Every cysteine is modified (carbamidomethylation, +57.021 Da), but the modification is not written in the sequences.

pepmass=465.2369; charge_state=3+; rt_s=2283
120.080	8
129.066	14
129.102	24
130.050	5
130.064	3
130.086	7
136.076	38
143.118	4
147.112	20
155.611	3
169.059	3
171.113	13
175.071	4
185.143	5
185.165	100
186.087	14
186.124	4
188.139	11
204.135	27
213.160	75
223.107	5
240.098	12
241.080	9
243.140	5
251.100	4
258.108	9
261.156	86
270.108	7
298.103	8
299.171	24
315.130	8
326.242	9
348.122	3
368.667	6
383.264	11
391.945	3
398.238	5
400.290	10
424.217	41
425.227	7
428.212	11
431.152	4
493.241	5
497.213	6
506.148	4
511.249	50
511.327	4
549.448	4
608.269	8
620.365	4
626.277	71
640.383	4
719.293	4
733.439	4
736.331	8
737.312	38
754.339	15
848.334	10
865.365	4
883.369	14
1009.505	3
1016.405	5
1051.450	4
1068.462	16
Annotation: 147.112 y1 | 204.135 y2 | 261.156 y3 | 424.217 y4 | 511.249 y5 | 626.277 y6 | 754.339 y7 | 883.369 y8 | 1068.462 y10 | 213.160 b2 | 326.242 b3 | 383.264 b4 | 511.327 b5 | 129.102 y1-18 | 130.086 y1-17 | 186.124 y2-18 | 493.241 y5-18 | 608.269 y6-18 | 736.331 y7-18 | 737.312 y7-17 | 368.667 y7-18^2+ | 865.365 y8-18 | 497.213 y9-18^2+ | 1051.450 y10-17 | 185.165 a2 | 143.118 int. LG-28 | 171.113 int. LG | 186.087 int. GQ | 240.098 int. QE-18 | 258.108 int. QE | 299.171 int. LGQ | 315.130 int. GQE | 398.238 int. VLGQ | 428.212 int. LGQE | 136.076 Y immonium
Ranking:
#1 IVLGQEQDSYGGK, 99%
PTMs: none
Share of listed intensity explained: 83%
Cleavages seen: 11 of 12
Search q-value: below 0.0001
Source protein: Serum amyloid P-component (APCS, P02743)
Position in protein: 150-162
Protein's organism: Homo sapiens
Order taken from the database: I1-V2

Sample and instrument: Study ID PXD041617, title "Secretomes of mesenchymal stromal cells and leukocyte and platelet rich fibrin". Derived from Homo sapiens. Cleaved with trypsin. The spectra come from LTQ Orbitrap Elite, and fragmentation was by HCD.